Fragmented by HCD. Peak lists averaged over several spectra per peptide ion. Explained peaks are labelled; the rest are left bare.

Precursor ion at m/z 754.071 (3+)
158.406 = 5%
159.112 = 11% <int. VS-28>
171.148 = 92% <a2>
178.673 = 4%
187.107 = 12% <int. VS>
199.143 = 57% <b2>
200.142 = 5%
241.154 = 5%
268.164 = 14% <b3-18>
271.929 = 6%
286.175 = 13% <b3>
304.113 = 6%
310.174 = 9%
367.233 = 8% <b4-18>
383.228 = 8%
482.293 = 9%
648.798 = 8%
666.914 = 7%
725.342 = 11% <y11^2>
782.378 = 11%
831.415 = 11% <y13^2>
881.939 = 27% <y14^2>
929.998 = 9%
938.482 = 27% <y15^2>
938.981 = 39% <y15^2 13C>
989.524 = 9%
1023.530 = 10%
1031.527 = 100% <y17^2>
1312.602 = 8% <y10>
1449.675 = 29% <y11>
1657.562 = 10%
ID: VVSVLTVLHQDWLNGK(ox)EYK(ox)
Reliability: 0.90
Not ruled out: none found
Elemental formula: C103H162N26O31; Stretches of unproven order: V7-L8, Q10-K19